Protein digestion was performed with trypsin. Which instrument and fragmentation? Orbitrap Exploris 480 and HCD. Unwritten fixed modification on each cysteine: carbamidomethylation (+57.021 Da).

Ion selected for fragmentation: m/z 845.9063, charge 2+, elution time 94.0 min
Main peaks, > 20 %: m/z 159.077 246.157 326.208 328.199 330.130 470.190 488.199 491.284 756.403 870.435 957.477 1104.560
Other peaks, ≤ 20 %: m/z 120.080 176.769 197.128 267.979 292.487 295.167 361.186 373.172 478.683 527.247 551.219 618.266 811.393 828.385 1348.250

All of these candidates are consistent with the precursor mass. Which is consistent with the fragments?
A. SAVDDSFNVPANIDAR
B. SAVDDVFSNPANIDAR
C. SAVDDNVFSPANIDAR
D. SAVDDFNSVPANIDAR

B; SAVDDVFSNPANIDAR.

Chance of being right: 99%
Explained peaks:
* 120.08 = imm(F)
* 159.08 = b2
* 246.16 = y2
* 330.13 = VDD internal
* 361.19 = y3
* 373.17 = b4
* 470.19 = b5-H2O
* 488.20 = b5
* 756.40 = y7
* 870.44 = y8
* 957.48 = y9
* 1104.56 = y10